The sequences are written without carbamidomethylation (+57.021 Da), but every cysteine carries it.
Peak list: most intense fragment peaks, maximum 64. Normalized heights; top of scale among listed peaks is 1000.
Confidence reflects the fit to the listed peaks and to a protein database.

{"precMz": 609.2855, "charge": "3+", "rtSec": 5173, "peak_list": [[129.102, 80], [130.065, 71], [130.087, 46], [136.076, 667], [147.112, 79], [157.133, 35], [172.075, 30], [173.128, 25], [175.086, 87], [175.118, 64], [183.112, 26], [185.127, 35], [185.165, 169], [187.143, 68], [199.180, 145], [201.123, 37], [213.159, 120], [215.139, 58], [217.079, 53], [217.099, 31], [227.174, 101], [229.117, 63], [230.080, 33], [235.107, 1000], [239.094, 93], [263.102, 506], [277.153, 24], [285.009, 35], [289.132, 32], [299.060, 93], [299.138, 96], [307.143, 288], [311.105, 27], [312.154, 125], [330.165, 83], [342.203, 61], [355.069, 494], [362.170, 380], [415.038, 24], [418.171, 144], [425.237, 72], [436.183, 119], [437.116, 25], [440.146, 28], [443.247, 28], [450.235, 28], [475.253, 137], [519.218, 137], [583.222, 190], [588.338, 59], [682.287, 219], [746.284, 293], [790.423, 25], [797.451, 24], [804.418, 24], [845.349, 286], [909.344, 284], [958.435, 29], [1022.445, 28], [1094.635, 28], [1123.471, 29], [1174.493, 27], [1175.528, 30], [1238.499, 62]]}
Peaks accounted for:
y_1 +K: 147.112
y_2 +C: 307.143
y_3 +E: 436.183
y_4 +M[Oxidation]: 583.222
y_5 +Y: 746.284
y_6 +Y: 909.344
y_7 +L: 1022.445
y_8 +T: 1123.471
y_9 +D: 1238.499
b_2 +DF: 263.102
b_3 +V: 362.170
b_4 +L: 475.253
b_5 +L: 588.338
b_7 +DT: 804.418
y_1-H2O: 129.102
y_1-NH3: 130.087
y_2-H2O: 289.132
y_3-H2O: 418.171
y_4-CH4SO: 519.218
y_5-CH4SO: 682.287
y_6-CH4SO: 845.349
y_7-CH4SO: 958.435
a_2: 235.107
internal VL-CO: 185.165
internal TL-CO: 187.143
internal LL-CO: 199.180
internal LD-CO: 201.123
internal VL: 213.159
internal TL: 215.139
internal LL: 227.174
internal LD: 229.117
internal LY: 277.153
internal YM[Oxidation]: 311.105
internal LDT-H2O: 312.154
internal LDT: 330.165
internal LLD: 342.203
internal M[Oxidation]EC: 437.116
internal YM[Oxidation]E: 440.146
internal LLDT: 443.247
immonium Y: 136.076
Best match: DFVLLDTLYYM[Oxidation]ECK
ID confidence: almost certain
Mods: oxidation on M11; Monoisotopic mass: 1824.8314 Da; Matched intensity: 80%; Bonds covered: 12 of 13; Neutral mass: 1824.835 Da

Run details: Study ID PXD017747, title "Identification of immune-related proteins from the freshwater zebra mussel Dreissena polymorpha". Origin (species): Dreissena polymorpha. The protease here was trypsin. The spectra were recorded on Q Exactive HF.